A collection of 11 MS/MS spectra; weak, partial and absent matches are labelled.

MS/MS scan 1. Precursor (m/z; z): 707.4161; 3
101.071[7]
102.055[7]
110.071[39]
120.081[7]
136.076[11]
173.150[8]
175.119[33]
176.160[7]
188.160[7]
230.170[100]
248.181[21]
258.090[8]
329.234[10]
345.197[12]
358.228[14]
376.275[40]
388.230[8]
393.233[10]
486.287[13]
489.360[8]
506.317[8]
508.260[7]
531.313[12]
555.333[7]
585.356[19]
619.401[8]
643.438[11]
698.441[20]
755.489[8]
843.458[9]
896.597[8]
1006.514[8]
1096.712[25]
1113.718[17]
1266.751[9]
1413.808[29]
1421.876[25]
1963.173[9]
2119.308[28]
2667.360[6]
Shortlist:
#1 [TMT6plex]-YIIHK[TMT6plex]YPSLELER isolated at M+1: 0.99
Calculated mass: 2118.2243 Da; Share of listed intensity explained: 39%; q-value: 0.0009; Taxon: Homo sapiens; Stretches of unproven order: H4-K5, P7-E12
Labelled peaks: [(102.055, "Imm-E"), (110.071, "Imm-H"), (136.076, "Imm-Y"), (175.119, "y1+"), (230.170, "cleaved tag"), (393.233, "b1+"), (506.317, "b2+"), (619.401, "b3+"), (843.458, "y7+"), (1006.514, "y8+"), (1113.718, "b5+")]

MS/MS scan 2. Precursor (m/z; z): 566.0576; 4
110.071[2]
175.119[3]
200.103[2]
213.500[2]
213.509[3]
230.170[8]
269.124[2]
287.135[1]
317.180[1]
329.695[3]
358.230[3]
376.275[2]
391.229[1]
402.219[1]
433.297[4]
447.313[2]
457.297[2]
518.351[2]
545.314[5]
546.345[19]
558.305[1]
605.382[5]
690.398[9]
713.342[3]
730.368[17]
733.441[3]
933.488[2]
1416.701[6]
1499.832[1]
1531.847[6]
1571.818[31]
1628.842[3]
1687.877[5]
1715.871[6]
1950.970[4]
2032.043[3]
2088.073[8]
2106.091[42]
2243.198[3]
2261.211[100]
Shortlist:
#1 [TMT6plex]-GDRGDAGP[Oxidation]K[TMT6plex]GADGSP[Oxidation]GK[TMT6plex]: 0.70
Labelled peaks: [(230.170, "cleaved tag"), (376.275, "y1+"), (402.219, "b2+"), (433.297, "y2+"), (546.345, "y3+"), (690.398, "y5+"), (713.342, "b5-NH3+"), (730.368, "b5+"), (933.488, "y8+"), (1531.847, "y12+"), (1571.818, "b12+"), (1628.842, "b13+"), (1687.877, "a14+"), (1715.871, "b14+"), (2261.211, "prec+")]

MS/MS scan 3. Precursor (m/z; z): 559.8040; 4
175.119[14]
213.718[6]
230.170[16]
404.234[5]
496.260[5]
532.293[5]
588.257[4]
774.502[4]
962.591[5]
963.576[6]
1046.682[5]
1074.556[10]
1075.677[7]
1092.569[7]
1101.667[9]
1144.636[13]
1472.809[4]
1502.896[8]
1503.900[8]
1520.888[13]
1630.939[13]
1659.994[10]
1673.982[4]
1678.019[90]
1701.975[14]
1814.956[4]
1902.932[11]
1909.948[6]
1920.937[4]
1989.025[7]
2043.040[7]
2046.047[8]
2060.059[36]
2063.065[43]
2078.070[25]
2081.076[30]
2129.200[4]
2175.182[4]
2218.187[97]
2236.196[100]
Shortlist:
#1 [TMT6plex]-SSPGNK[TMT6plex]DK[TMT6plex]EAP[Oxidation]C[Carbamidomethyl]SR: 0.40
Labelled peaks: [(175.119, "y1+"), (230.170, "cleaved tag"), (404.234, "b2+"), (588.257, "y5-H2O+"), (1074.556, "y7-H2O+"), (1092.569, "y7+"), (1144.636, "b7+"), (1630.939, "b9+"), (1673.982, "a10+"), (1701.975, "b10+"), (1814.956, "y12-H2O+"), (2236.196, "prec+")]

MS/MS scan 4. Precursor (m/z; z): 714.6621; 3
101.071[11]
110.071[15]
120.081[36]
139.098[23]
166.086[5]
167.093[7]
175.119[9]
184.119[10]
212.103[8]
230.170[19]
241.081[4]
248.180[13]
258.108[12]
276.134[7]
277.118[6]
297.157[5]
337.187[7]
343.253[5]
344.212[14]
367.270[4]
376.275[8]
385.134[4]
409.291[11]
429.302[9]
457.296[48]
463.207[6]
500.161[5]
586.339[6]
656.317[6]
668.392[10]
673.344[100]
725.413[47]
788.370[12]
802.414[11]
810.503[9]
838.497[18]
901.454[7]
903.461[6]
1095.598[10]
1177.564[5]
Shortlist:
#1 [TMT6plex]-INETDTFGPGDDDEIQF: 0.90
Calculated mass: 2140.9640 Da; Share of listed intensity explained: 34%; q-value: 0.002; Specificity: one end was not made by the enzyme; Stretches of unproven order: T4-D5, F7-Q16
Labelled peaks: [(101.071, "Imm-Q"), (120.081, "Imm-F"), (166.086, "y1+"), (212.103, "internal-GPG"), (230.170, "cleaved tag"), (276.134, "y2-H2O+"), (277.118, "y2-NH3+"), (343.253, "b1+"), (385.134, "internal-PGDD"), (429.302, "a2+"), (457.296, "b2+"), (500.161, "internal-PGDDD"), (586.339, "b3+"), (802.414, "b5+"), (903.461, "b6+")]

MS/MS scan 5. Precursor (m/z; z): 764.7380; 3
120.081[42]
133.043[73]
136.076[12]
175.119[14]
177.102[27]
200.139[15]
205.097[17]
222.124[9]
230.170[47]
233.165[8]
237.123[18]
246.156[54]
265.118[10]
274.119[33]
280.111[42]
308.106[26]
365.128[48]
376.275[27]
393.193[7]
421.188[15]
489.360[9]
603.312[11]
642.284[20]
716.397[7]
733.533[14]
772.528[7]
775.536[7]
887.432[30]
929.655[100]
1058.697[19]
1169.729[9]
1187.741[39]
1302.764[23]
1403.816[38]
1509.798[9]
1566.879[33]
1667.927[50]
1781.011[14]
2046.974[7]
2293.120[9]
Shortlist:
#1 GFC[Carbamidomethyl]FITYTDEEPVK[TMT6plex]K[TMT6plex]: 0.99
Calculated mass: 2291.1914 Da; Share of listed intensity explained: 75%; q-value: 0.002; Taxon: Homo sapiens; Stretches of unproven order: G1-F2, P12-V13
Labelled peaks: [(120.081, "Imm-F"), (133.043, "Imm-C(cam)"), (136.076, "Imm-Y"), (177.102, "a2+"), (205.097, "b2+"), (230.170, "cleaved tag"), (237.123, "internal-TY-CO"), (265.118, "internal-TY"), (280.111, "internal-FC[Carbamidomethyl]-CO"), (308.106, "internal-FC[Carbamidomethyl]"), (365.128, "b3+"), (376.275, "y1+"), (421.188, "internal-C[Carbamidomethyl]FI"), (733.533, "y2+"), (929.655, "y4+"), (1058.697, "y5+"), (1169.729, "y6-H2O+"), (1187.741, "y6+"), (1302.764, "y7+"), (1403.816, "y8+"), (1566.879, "y9+"), (1667.927, "y10+"), (1781.011, "y11+")]

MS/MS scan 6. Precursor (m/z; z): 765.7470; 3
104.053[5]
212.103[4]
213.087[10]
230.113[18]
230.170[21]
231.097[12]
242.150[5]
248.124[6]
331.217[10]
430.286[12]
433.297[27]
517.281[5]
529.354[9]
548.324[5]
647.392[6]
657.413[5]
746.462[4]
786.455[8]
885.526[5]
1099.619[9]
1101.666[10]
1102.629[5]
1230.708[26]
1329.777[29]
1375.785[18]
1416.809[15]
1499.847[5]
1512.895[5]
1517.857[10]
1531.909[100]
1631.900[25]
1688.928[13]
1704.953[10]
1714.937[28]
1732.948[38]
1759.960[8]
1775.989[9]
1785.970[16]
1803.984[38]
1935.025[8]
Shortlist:
#1 [TMT6plex]-SAELNK[TMT6plex]EVSTNTAMIQT: 0.99
Calculated mass: 2294.2194 Da; Share of listed intensity explained: 56%; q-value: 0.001; Taxon: Homo sapiens; Specificity: one end was not made by the enzyme; Stretches of unproven order: S1-E3, L4-K6, Q16-T17
Labelled peaks: [(104.053, "Imm-M"), (230.113, "y2-H2O+"), (230.170, "cleaved tag"), (231.097, "y2-NH3+"), (242.150, "internal-IQ"), (248.124, "y2+"), (517.281, "b3+"), (1101.666, "b6+"), (1230.708, "b7+"), (1329.777, "b8+"), (1416.809, "b9+"), (1499.847, "b10-H2O+"), (1517.857, "b10+"), (1631.900, "b11+"), (1704.953, "a12+"), (1714.937, "b12-H2O+"), (1732.948, "b12+"), (1775.989, "a13+"), (1785.970, "b13-H2O+"), (1803.984, "b13+"), (1935.025, "b14+")]

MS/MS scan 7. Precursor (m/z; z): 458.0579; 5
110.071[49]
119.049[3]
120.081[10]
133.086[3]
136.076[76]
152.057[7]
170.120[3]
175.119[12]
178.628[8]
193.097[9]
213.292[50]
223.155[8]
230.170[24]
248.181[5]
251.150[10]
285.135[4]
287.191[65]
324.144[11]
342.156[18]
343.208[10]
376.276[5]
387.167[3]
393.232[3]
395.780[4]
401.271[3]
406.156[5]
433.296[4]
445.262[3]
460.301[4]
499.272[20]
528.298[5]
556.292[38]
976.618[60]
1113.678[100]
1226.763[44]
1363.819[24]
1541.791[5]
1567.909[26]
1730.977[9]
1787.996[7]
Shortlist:
#1 [TMT6plex]-GPN[Deamidated]GYGFHLHGEK[TMT6plex]GK[TMT6plex]: 0.90
Calculated mass: 2285.2525 Da; Share of listed intensity explained: 81%; Taxon: Homo sapiens; Stretches of unproven order: P2-N3, G6-F7
Labelled peaks: [(110.071, "Imm-H"), (120.081, "Imm-F"), (136.076, "Imm-Y"), (223.155, "internal-HL-CO"), (230.170, "cleaved tag"), (251.150, "internal-HL"), (285.135, "internal-FH"), (287.191, "b1+"), (342.156, "internal-GFH"), (376.276, "y1+"), (395.780, "y3++"), (433.296, "y2+"), (460.301, "y4++"), (499.272, "b3+"), (528.298, "a4+"), (556.292, "b4+"), (976.618, "y5+"), (1113.678, "y6+"), (1226.763, "y7+"), (1363.819, "y8+"), (1567.909, "y10+"), (1730.977, "y11+"), (1787.996, "y12+")]

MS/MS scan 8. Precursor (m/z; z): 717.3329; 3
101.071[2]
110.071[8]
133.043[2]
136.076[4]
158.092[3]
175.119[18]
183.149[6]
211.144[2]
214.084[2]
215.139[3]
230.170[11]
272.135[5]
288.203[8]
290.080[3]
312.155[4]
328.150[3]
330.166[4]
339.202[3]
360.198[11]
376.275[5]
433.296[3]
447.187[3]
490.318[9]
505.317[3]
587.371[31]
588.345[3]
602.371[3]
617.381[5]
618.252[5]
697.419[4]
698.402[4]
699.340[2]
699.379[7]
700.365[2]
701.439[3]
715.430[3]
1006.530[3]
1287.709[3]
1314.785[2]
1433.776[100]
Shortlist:
#1 C[Carbamidomethyl]ESC[Carbamidomethyl]APGYEGNPIQPGGK[TMT6plex]: 0.90
Calculated mass: 2148.9771 Da; Share of listed intensity explained: 29%; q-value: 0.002; Taxon: Homo sapiens; Stretches of unproven order: C1-E2, S3-I13
Labelled peaks: [(101.071, "Imm-Q"), (133.043, "a1+"), (136.076, "Imm-Y"), (230.170, "cleaved tag"), (290.080, "b2+"), (339.202, "internal-PIQ"), (376.275, "y1+"), (433.296, "y2+"), (447.187, "internal-PGYE"), (490.318, "y3+"), (587.371, "y4+"), (618.252, "internal-PGYEGN"), (698.402, "y5-NH3+"), (715.430, "y5+")]

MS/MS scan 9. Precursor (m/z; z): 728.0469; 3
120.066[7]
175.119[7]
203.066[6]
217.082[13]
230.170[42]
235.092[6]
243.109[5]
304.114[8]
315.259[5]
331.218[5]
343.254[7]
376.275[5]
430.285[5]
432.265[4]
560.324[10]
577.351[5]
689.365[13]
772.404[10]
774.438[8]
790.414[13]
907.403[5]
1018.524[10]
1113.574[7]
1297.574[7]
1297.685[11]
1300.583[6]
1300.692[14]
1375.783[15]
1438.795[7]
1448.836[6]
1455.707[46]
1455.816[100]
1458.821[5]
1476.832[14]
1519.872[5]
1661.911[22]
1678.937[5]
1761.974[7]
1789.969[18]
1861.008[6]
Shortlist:
#1 [TMT6plex]-TTQETIDK[TMT6plex]TANQASDT: 0.99
Calculated mass: 2181.1167 Da; Share of listed intensity explained: 48%; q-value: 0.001; Taxon: Homo sapiens; Specificity: one end was not made by the enzyme; Stretches of unproven order: I6-D7
Labelled peaks: [(120.066, "y1+"), (217.082, "y2-H2O+"), (230.170, "cleaved tag"), (235.092, "y2+"), (304.114, "y3-H2O+"), (331.218, "b1+"), (432.265, "b2+"), (560.324, "b3+"), (689.365, "b4+"), (772.404, "b5-H2O+"), (774.438, "b10++"), (790.414, "b5+"), (1018.524, "b7+"), (1375.783, "b8+"), (1448.836, "a9+"), (1458.821, "b9-H2O+"), (1476.832, "b9+"), (1661.911, "b11+"), (1761.974, "a12+"), (1789.969, "b12+"), (1861.008, "b13+")]

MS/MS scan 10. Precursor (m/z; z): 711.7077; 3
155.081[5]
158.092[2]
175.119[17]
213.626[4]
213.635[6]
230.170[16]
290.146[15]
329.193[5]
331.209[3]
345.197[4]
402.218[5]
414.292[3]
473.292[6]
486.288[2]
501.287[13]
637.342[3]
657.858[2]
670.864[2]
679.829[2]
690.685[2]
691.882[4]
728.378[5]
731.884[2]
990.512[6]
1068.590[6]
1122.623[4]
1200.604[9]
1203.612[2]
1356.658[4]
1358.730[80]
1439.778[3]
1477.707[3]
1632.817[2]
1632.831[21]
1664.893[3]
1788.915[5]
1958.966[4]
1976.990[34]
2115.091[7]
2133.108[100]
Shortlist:
#1 [TMT6plex]-DGVP[Oxidation]GGPGETGK[TMT6plex]NGGFGR: 0.40
Labelled peaks: [(158.092, "y1-NH3+"), (175.119, "y1+"), (230.170, "cleaved tag"), (345.197, "b1+"), (402.218, "b2+"), (473.292, "a3+"), (501.287, "b3+"), (728.378, "b6+"), (731.884, "y13++"), (1122.623, "y9+"), (1632.831, "y15+"), (1788.915, "y17+"), (2133.108, "prec+")]

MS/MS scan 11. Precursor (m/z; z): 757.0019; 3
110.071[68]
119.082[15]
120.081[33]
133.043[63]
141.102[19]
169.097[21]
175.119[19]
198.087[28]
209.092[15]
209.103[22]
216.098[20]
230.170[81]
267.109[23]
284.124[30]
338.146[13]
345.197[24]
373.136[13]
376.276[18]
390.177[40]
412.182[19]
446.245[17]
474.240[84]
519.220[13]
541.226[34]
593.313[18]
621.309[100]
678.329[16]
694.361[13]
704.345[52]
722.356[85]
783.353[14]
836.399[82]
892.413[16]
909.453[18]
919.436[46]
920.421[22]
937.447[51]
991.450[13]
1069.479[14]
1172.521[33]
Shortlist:
#1 [TMT6plex]-DEFTNTC[Carbamidomethyl]PADQEIEHAY: 0.99
Calculated mass: 2267.9844 Da; Share of listed intensity explained: 89%; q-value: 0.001; Taxon: Homo sapiens; Specificity: one end was not made by the enzyme; Stretches of unproven order: P8-I13, H15-Y17
Labelled peaks: [(110.071, "Imm-H"), (120.081, "Imm-F"), (133.043, "Imm-C(cam)"), (141.102, "internal-PA-CO"), (169.097, "internal-PA"), (198.087, "internal-TN-H2O"), (209.103, "internal-HA"), (216.098, "internal-TN"), (230.170, "cleaved tag"), (267.109, "internal-EH"), (284.124, "internal-PAD"), (338.146, "internal-EHA"), (345.197, "b1+"), (373.136, "internal-DQE"), (390.177, "y3+"), (412.182, "internal-PADQ"), (446.245, "a2+"), (474.240, "b2+"), (519.220, "y4+"), (541.226, "internal-PADQE"), (593.313, "a3+"), (621.309, "b3+"), (694.361, "a4+"), (704.345, "b4-H2O+"), (722.356, "b4+"), (836.399, "b5+"), (909.453, "a6+"), (919.436, "b6-H2O+"), (920.421, "b6-NH3+"), (937.447, "b6+"), (1172.521, "y10+")]

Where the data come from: The sample was prepared from Homo sapiens. Proteins were proteolysed with trypsin. Which instrument? Q Exactive HF-X. Where isotope peaks gave a fragment's charge, it was converted to its singly charged m/z.